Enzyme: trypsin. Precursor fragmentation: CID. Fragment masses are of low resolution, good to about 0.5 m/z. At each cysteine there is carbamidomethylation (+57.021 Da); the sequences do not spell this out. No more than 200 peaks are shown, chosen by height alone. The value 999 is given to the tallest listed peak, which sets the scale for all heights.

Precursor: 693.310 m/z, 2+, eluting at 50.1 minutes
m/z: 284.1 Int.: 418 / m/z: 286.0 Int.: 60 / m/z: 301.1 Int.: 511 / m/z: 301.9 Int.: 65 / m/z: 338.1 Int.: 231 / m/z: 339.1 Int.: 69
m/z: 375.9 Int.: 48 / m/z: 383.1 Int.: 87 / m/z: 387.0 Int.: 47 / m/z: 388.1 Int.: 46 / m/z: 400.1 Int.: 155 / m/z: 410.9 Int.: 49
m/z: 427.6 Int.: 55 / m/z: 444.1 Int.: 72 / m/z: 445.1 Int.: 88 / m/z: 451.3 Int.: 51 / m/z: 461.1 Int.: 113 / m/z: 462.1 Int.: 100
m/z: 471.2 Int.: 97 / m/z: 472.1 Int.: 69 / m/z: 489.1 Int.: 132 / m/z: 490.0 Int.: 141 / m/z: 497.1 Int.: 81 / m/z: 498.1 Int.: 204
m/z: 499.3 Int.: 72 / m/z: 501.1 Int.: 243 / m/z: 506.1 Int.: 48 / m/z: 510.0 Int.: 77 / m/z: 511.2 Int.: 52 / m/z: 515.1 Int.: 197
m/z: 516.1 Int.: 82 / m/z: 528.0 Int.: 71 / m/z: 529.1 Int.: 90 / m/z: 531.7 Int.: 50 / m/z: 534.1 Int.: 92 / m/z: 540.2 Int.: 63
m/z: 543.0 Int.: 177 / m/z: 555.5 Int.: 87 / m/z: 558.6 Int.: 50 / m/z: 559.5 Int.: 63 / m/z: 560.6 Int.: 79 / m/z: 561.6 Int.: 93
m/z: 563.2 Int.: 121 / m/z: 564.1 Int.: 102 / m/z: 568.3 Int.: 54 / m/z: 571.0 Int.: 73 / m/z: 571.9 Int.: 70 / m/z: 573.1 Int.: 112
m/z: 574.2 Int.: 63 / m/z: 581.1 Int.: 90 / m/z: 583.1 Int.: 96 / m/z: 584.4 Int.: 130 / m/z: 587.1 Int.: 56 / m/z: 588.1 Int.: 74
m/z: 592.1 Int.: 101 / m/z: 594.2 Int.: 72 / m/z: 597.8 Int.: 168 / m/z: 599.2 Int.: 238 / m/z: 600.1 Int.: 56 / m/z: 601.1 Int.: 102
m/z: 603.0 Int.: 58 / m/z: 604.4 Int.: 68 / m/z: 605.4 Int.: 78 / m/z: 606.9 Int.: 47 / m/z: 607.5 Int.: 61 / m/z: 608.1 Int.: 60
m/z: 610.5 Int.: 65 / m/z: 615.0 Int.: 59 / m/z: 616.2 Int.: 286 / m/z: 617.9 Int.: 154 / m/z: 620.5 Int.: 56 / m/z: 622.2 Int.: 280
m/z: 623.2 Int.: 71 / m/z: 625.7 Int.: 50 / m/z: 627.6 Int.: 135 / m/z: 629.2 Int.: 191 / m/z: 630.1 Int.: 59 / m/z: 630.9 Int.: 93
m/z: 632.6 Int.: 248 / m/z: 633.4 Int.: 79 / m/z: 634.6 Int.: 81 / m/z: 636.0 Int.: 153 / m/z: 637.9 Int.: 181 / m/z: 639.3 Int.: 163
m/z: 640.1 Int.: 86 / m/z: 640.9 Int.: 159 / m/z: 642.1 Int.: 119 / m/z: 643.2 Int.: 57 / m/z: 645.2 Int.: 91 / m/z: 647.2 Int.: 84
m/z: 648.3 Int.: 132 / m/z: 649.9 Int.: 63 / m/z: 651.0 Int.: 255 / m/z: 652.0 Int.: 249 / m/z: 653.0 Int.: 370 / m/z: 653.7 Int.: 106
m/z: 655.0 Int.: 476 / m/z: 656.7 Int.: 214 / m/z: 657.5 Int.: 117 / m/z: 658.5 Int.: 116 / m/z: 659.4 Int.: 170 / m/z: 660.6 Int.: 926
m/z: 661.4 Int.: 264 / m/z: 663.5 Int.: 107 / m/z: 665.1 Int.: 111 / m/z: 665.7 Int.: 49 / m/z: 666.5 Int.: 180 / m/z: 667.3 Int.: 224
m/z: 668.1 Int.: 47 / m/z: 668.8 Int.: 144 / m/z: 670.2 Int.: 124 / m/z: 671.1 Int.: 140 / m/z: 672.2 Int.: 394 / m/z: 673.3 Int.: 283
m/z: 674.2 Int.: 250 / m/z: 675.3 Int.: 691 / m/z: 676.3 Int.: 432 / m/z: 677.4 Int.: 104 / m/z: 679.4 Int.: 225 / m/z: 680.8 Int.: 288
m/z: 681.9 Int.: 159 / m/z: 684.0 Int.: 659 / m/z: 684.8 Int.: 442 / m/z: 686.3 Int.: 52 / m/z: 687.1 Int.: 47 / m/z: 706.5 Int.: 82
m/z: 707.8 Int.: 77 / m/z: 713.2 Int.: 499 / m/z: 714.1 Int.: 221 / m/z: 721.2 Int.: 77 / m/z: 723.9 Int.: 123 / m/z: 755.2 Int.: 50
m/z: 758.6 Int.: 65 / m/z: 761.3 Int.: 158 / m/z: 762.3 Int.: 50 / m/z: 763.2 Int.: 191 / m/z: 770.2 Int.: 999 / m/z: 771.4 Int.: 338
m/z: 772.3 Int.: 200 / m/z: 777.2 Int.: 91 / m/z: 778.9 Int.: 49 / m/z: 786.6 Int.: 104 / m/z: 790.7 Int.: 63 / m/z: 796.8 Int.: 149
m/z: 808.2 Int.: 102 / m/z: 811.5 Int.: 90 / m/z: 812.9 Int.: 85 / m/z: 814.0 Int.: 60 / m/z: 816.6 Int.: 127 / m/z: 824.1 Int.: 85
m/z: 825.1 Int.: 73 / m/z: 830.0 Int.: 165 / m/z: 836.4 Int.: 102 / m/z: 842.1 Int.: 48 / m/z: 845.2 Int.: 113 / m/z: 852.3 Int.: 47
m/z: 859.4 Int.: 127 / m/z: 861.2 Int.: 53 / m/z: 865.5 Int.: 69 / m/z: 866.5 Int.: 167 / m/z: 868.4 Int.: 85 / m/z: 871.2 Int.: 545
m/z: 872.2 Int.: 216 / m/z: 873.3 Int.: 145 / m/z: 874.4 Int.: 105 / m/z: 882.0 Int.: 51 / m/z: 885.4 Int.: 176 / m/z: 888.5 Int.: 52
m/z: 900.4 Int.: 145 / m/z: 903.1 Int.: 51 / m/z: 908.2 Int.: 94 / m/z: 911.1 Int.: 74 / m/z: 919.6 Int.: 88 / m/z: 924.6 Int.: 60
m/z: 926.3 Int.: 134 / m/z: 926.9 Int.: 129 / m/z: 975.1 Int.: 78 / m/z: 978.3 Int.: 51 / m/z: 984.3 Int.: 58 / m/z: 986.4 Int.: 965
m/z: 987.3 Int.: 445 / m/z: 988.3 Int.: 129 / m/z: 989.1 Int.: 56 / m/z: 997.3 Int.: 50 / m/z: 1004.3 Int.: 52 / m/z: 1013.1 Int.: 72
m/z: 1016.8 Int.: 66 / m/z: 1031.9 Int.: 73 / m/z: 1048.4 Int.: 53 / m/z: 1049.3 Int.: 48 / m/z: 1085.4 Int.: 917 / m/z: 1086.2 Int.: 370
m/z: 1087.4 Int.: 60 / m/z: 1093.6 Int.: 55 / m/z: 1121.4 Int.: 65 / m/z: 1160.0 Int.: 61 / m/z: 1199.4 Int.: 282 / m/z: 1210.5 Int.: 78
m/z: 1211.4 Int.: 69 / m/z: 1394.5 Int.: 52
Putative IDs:
1. WNVDTGPDYYR 99%
Mods: none | Formula: C63H84N16O20 | Monoisotopic mass: 1384.6048 Da | Matched intensity: 31% | Bonds covered: 8 of 10 | Observed mass: 1384.605 Da
What each peak is: 284.1: b2-NH3; 301.1: b2; 338.1: y2; 383.1: b3-NH3; 400.1: b3; 497.1: b4-H2O; 498.1: b4-NH3; 499.3: b4-NH3+i; 501.1: y3; 515.1: b4; 516.1: b4+i; 616.2: y4 or b5; 684.0: precursor-H2O^2; 713.2: y5; 714.1: y5+i; 770.2: y6; 771.4: y6+i; 871.2: y7; 872.2: y7+i; 885.4: b8; 986.4: y8; 987.3: y8+i; 1048.4: b9; 1085.4: y9; 1086.2: y9+i; 1199.4: y10